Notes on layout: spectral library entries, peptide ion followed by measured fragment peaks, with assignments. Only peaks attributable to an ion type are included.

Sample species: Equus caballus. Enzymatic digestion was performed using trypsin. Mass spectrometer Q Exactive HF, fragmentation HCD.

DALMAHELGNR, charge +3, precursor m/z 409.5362
159.077 = 100 [a2],
175.119 = 11 [y1],
187.071 = 33 [b2],
338.147 = 8 [int AHE],
340.144 = 11 [int MAH],
346.182 = 24 [y3],
363.188 = 88 [y6²⁺],
398.707 = 43 [y7²⁺],
459.268 = 41 [y4],
464.227 = 58 [y8²⁺],
520.768 = 34 [y9²⁺],
556.289 = 13 [y10²⁺],
588.309 = 71 [y5],
725.369 = 30 [y6],
796.405 = 40 [y7]
Conf.: very strong

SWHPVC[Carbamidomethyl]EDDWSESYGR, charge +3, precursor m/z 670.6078
159.092 = 100 [imm W],
175.119 = 10 [y1],
189.088 = 6 [int SE-CO],
197.129 = 4 [int PV],
199.072 = 4 [int SE-H2O],
215.114 = 7 [y2-NH3],
217.082 = 9 [int SE],
232.141 = 13 [y2],
235.118 = 6 [int HP],
274.121 = 8 [b2],
290.081 = 4 [int C[Carbamidomethyl]E],
334.190 = 4 [int HPV],
378.177 = 6 [y3-NH3],
393.165 = 8 [b3-H2O],
395.204 = 16 [y3],
405.110 = 5 [int C[Carbamidomethyl]ED],
411.177 = 42 [b3],
482.236 = 60 [y4],
520.131 = 8 [int C[Carbamidomethyl]EDD],
593.270 = 6 [y5-H2O],
601.229 = 4 [int PVC[Carbamidomethyl]ED],
607.300 = 11 [b5],
611.279 = 56 [y5],
680.299 = 6 [y6-H2O],
698.310 = 99 [y6],
716.253 = 19 [int PVC[Carbamidomethyl]EDD],
767.336 = 6 [b6],
884.386 = 10 [y7],
896.370 = 4 [b7],
999.415 = 4 [y8],
1114.451 = 4 [y9],
1126.427 = 19 [b9]
Conf.: very strong

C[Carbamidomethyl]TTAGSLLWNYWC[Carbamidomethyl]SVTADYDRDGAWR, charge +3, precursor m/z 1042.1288
234.091 = 27 [a2],
244.075 = 16 [b2-H2O],
262.086 = 33 [b2],
345.123 = 45 [b3-H2O],
363.132 = 19 [b3],
380.695 = 6 [y6²⁺],
416.161 = 15 [b4-H2O],
434.169 = 4 [b4],
489.257 = 57 [y4],
519.739 = 6 [y8²⁺],
560.214 = 8 [b6-H2O],
604.284 = 5 [y5],
673.294 = 10 [b7-H2O],
756.352 = 4 [y13²⁺],
760.383 = 17 [y6],
929.404 = 11 [y15²⁺],
929.899 = 15 [y15²⁺ M+1],
1010.940 = 12 [y16²⁺],
1011.433 = 17 [y16²⁺ M+1],
1038.478 = 10 [y8],
1067.968 = 27 [y17²⁺],
1160.993 = 46 [y18²⁺],
1161.495 = 100 [y18²⁺ M+1],
1217.538 = 35 [y19²⁺],
1218.040 = 73 [y19²⁺ M+1],
1274.078 = 17 [y20²⁺],
1274.577 = 35 [y20²⁺ M+1],
1308.568 = 5 [y11-NH3],
1317.591 = 12 [y21²⁺],
1318.099 = 33 [y21²⁺ M+1],
1337.593 = 7 [y22-NH3²⁺],
1346.109 = 34 [y22²⁺],
1346.609 = 90 [y22²⁺ M+1],
1381.635 = 17 [y23²⁺],
1382.129 = 48 [y23²⁺ M+1],
1423.643 = 11 [y24-NH3²⁺],
1432.162 = 15 [y24²⁺]
Conf.: very strong

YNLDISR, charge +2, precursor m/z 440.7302
136.076 = 100 [imm Y],
158.093 = 2 [y1-NH3],
175.119 = 10 [y1],
200.140 = 2 [int NL-CO],
201.123 = 2 [int IS],
228.135 = 3 [int NL],
229.118 = 2 [int LD],
245.124 = 5 [y2-NH3],
250.119 = 6 [a2],
261.087 = 9 [b2-NH3],
262.151 = 9 [y2],
278.114 = 22 [b2],
357.225 = 1 [y3-H2O],
375.235 = 28 [y3],
489.199 = 1 [b4-NH3],
490.265 = 21 [y4],
603.346 = 22 [y5],
700.366 = 6 [y6-NH3],
717.388 = 10 [y6]
Conf.: very strong

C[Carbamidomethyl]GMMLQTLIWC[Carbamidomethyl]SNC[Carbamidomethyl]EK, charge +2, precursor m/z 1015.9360
218.059 = 29 [b2],
320.111 = 4 [int GMM],
321.105 = 10 [a3],
349.100 = 100 [b3],
436.183 = 8 [y3],
452.145 = 6 [a4],
480.140 = 22 [b4],
550.227 = 8 [y4],
565.226 = 13 [a5],
593.219 = 15 [b5],
637.262 = 23 [y5],
797.292 = 34 [y6],
822.344 = 6 [b7],
917.402 = 6 [b8-H2O],
966.345 = 7 [y7-NH3],
983.371 = 79 [y7],
1007.422 = 7 [prec-NH3²⁺],
1096.452 = 44 [y8],
1209.546 = 20 [y9],
1310.591 = 49 [y10],
1421.631 = 16 [y11-NH3],
1438.656 = 24 [y11],
1551.721 = 18 [y12],
1682.752 = 9 [y13]
Conf.: very strong